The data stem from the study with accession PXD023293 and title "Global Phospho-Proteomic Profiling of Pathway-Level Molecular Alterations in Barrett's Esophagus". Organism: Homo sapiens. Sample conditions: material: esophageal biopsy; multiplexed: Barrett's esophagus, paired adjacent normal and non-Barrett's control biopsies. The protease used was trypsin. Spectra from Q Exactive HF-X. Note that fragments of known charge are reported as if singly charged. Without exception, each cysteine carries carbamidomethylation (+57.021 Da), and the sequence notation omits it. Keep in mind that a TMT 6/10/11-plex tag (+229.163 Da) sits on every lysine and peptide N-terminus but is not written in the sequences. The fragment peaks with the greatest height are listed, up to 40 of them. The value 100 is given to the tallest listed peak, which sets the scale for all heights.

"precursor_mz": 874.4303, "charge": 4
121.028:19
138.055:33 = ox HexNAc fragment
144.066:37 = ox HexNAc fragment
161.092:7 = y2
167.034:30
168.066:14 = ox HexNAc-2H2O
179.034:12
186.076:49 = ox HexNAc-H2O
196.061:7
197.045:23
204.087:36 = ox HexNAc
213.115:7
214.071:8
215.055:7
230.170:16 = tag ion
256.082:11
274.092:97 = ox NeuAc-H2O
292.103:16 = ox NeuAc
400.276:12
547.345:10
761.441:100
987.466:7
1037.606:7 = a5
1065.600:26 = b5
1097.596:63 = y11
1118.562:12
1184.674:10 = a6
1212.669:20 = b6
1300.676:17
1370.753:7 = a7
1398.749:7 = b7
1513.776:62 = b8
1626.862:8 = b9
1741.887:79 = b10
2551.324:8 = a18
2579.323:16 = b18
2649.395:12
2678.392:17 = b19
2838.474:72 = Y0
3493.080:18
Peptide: DKFSEFWDLDPEVRPTSAVAA + O-linked sugar of composition HexNAc1Hex1NeuAc1 (+656.228 Da) (site open)
Probability: 90%